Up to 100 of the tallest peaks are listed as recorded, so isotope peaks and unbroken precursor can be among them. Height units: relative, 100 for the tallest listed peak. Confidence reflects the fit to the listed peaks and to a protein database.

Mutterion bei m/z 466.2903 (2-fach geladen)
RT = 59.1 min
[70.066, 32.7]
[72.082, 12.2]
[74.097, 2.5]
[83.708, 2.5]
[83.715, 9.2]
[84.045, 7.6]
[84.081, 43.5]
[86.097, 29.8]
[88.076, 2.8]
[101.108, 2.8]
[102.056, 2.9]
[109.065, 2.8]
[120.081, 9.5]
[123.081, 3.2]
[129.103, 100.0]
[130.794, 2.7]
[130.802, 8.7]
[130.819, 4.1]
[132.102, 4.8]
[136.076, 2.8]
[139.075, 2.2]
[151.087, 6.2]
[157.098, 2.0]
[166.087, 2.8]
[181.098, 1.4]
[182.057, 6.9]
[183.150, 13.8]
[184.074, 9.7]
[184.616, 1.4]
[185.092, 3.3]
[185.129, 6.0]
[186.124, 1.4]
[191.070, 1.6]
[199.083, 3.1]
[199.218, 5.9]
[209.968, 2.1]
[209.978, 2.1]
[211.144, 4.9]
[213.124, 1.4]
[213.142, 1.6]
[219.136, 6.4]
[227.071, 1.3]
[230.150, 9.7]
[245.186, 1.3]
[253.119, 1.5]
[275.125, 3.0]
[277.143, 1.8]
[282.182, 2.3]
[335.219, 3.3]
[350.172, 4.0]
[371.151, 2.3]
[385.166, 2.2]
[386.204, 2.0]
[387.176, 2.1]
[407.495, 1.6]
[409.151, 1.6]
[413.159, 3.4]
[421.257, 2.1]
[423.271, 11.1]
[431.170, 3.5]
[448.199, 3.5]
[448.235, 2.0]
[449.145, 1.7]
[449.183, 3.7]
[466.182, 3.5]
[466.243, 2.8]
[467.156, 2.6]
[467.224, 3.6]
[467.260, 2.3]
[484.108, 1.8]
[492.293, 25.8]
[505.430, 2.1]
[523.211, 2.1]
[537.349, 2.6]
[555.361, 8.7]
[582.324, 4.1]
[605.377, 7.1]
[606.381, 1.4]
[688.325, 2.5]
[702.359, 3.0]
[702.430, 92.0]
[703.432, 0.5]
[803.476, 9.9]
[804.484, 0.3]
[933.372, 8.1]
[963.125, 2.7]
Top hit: KTPIAVRF, secure, 99%
PTMs: none
Formula: C44H74N12O10
Cleavages seen: 6 of 7
Organism: Homo sapiens
Neutral mass: 930.566 Da
Peak labels:
166.087  y1
421.257  y3
492.293  y4
605.377  y5
702.430  y6
803.476  y7
230.150  b2
213.124  b2-NH3
101.108  a1
282.182  PIA internal
537.349  PIAVR internal
70.066  imm(P)
72.082  imm(V)
84.081  imm(K-NH3)
86.097  imm(L/I)
120.081  imm(F)
606.381  y5+i
703.432  y6+i
804.484  y7+i

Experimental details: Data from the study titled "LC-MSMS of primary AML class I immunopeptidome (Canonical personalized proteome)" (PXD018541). The sample derives from Homo sapiens. The sample: material: leukemic blasts; clinical group: acute myeloid leukemia; extract: MHC class I peptides. Peptides analyzed as is, no protease digest. Source instrument: Q Exactive HF.